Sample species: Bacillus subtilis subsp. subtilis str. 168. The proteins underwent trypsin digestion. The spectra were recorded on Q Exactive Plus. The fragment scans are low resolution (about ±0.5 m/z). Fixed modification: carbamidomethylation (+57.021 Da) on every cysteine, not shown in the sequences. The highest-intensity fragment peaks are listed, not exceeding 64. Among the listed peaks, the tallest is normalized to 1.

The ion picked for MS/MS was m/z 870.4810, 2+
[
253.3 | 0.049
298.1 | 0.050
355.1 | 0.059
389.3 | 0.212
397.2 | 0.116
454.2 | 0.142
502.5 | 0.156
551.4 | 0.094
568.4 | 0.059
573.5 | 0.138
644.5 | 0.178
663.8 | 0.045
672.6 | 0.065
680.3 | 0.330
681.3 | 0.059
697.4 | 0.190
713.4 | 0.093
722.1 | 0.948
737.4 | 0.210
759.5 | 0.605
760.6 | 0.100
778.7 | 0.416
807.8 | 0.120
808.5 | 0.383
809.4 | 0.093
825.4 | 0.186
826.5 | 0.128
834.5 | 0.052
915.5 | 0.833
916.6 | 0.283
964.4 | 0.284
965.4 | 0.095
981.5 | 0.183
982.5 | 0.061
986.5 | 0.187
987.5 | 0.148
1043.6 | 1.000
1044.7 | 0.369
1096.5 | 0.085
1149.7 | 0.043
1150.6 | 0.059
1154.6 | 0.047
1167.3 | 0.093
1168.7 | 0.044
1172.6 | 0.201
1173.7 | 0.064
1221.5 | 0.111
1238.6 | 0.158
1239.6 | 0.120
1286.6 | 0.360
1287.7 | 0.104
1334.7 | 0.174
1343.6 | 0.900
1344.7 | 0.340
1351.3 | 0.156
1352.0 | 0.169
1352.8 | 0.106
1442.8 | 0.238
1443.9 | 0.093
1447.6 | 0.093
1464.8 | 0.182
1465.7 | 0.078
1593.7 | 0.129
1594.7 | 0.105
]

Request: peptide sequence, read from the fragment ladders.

Neutral precursor mass: 1738.947 Da, from m/z 870.4810 at charge 2+.

From a start of water plus a proton (19.018), the y ions read from the C-terminal end:
y? 389.3: +370.3 = an open gap
y? 502.5: +113.2 = L/I
y? 573.5: +71.0 = A
y? 644.5: +71.0 = A
y? 759.5: +115.0 = D
y? 915.5: +156.0 = tentatively R, or G + V, order unknown
y? 986.5: +71.0 = A
y? 1043.6: +57.1 = G
y? 1172.6: +129.0 = E
y? 1286.6: +114.0 = N
y? 1343.6: +57.0 = G
y? 1442.8: +99.2 = V
Remaining mass between the last y ion and MH+: 297.2 = tentatively C(+57.02) + H, order unknown

b series from the N-terminal end, starting value H+ (1.007):
b? 298.1: +297.1 = tentatively C(+57.02) + H, order unknown
b? 397.2: +99.1 = V
b? 454.2: +57.0 = G
b? 568.4: +114.2 = N
b? 697.4: +129.0 = E
b? 825.4: +128.0 = tentatively K/Q, or A + G, order unknown
b? 981.5: +156.1 = tentatively R, or G + V, order unknown
b? 1096.5: +115.0 = D
b? 1238.6: +142.1 = a gap consistent with A + A
b? 1464.8: +226.2 = tentatively E + P, or L/I + L/I, order unknown
The gap from the last b ion to the whole peptide (MH+, less water) is 257.1, which corresponds to tentatively A + W, or C(+57.02) + P, or E + K/Q, or R + T, order unknown

Joining the ladders at b 1464.8 and y 389.3: 113.1 = L/I

Combined: {297.1}VGNEGA{156.1}DAALL{257.1}. These steps give only the mass of each gap. L is written for L/I.

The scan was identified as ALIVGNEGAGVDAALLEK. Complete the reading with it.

ALI accounts for the 297.1 gap (calc. 297.205).
GV accounts for the 156.1 gap (calc. 156.090).
EK accounts for the 257.1 gap (calc. 257.138).
Its calculated mass is 1738.947 Da, and the precursor gives 1738.947.

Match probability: 0.99
Interpreted peaks:
mz,ion
298.1,b3
389.3,y3
397.2,b4
454.2,b5
502.5,y4
551.4,b6-NH3
568.4,b6
573.5,y5
644.5,y6
672.6,y14^2
680.3,b7-NH3
681.3,b7-NH3 isotope
697.4,b7
722.1,y15^2
737.4,b8-NH3
759.5,y7
760.6,y7 isotope
778.7,y16^2
808.5,b9-NH3
809.4,b9-NH3 isotope
825.4,b9
826.5,b9 isotope
915.5,y9
916.6,y9 isotope
964.4,b11-NH3
965.4,b11-NH3 isotope
981.5,b11
982.5,b11 isotope
986.5,y10
987.5,y10 isotope
1043.6,y11
1044.7,y11 isotope
1096.5,b12
1149.7,b13-H2O
1150.6,b13-NH3
1154.6,y12-H2O
1172.6,y12
1173.7,y12 isotope
1238.6,b14
1239.6,b14 isotope
1286.6,y13
1287.7,y13 isotope
1334.7,b15-NH3
1343.6,y14
1344.7,y14 isotope
1442.8,y15
1443.9,y15 isotope
1464.8,b16
1465.7,b16 isotope